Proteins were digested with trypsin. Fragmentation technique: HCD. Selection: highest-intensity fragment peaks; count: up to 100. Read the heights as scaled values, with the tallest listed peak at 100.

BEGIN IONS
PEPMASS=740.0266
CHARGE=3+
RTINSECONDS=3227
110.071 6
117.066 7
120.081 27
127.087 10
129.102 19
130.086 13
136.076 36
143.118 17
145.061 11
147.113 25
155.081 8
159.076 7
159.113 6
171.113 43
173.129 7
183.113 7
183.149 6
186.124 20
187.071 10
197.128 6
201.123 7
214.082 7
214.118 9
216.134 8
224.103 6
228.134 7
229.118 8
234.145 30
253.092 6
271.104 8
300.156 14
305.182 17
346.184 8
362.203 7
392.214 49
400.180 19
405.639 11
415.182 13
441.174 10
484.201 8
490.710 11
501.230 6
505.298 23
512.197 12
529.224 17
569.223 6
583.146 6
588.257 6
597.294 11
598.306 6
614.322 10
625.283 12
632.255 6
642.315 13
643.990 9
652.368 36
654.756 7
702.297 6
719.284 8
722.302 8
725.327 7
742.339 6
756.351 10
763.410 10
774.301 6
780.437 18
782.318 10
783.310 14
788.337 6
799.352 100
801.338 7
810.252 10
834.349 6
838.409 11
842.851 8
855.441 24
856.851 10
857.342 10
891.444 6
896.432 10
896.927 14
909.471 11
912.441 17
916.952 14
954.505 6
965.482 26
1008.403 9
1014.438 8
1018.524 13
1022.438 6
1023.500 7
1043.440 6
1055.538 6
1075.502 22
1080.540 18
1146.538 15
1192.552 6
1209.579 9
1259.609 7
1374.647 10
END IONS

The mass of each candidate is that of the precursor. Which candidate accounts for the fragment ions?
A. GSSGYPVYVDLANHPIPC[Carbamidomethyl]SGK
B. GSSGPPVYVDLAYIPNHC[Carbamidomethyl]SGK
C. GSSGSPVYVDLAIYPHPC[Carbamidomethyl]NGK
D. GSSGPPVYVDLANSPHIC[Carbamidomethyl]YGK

Choice B (GSSGPPVYVDLAYIPNHC[Carbamidomethyl]SGK). b and y ions matched: 5 for A, 13 for B, 3 for C and 8 for D.

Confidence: 0.99
Assigned peaks: {"y1": 147.113, "y5": 588.257, "y6": 702.297, "y7": 799.352, "y7^2": 400.180, "y8": 912.441, "y9": 1075.502, "y10": 1146.538, "y11": 1259.609, "y12": 1374.647, "y16^2": 916.952, "y17^2": 965.482, "b2": 145.061, "y1-H2O": 129.102, "y1-NH3": 130.086, "y2-H2O": 186.124, "y7-NH3": 782.318, "b3-H2O": 214.082, "b4-H2O": 271.104, "a2": 117.066, "int(DLA)": 300.156, "Imm-H": 110.071, "Imm-Y": 136.076}